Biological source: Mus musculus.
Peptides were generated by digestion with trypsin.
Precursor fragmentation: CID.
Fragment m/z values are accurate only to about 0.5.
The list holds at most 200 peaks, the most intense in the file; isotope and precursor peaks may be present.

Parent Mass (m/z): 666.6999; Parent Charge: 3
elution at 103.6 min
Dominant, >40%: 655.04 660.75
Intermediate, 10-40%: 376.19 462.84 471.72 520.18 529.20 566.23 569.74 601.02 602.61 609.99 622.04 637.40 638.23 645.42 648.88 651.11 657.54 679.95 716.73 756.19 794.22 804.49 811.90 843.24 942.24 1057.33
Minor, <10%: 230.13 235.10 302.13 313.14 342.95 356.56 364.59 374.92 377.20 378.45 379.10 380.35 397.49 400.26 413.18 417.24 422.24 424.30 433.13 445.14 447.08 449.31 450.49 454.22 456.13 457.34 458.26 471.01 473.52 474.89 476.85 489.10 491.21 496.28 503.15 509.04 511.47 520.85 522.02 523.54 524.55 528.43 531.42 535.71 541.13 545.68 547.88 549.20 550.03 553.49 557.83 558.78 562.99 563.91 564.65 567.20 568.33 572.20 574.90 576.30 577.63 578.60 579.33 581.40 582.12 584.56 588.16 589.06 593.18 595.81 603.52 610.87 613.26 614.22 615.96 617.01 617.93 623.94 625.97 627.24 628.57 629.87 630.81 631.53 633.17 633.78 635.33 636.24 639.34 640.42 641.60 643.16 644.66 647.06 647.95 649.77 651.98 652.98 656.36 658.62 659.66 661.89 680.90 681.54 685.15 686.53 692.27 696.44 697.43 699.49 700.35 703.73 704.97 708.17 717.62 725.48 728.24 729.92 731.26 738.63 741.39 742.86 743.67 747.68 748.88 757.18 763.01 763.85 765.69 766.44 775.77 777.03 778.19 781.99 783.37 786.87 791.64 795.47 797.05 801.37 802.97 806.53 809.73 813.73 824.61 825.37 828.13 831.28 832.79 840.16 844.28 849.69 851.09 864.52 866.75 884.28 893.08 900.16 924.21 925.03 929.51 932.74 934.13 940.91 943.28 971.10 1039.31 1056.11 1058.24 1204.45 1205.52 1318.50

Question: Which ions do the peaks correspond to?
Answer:
- 660.75: prec-H2O+++
- 462.84: b6-H2O++
- 716.73: b10++
- 376.19: y1
- 566.23: y2
- 942.24: b6
- 756.19: b4
- 1057.33: b7
- 622.04: y8++
- 602.61: b8++
- 811.90: b11++
- 843.24: b5
- 679.95: y3
- 471.72: b6++
- 794.22: y4
- 643.16: b3
- 528.43: y6++
- 757.18: b4 isotope
- 825.37: b5-H2O
- 943.28: b6 isotope
- 680.90: y3 isotope
- 1204.45: b8
- 567.20: y2 isotope
- 1058.24: b7 isotope
- 377.20: y1 isotope
- 844.28: b5 isotope
- 342.95: b1
- 1205.52: b8 isotope
- 1318.50: b9

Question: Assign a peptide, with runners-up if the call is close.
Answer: [TMT6plex]-LNWLSVDFNNW[Trp->Kynurenin]K[TMT6plex] - 0.90

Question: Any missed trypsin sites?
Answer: None were missed.

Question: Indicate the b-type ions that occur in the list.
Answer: b1, b3, b4, b5, b6, b7, b8, b9, b10 and b11.

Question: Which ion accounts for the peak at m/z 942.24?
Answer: Ion b6 is the peak at m/z 942.24: the first 6 residues (LNWLSV), charge 1+.

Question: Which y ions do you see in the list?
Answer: y1, y2, y3, y4, y6 and y8.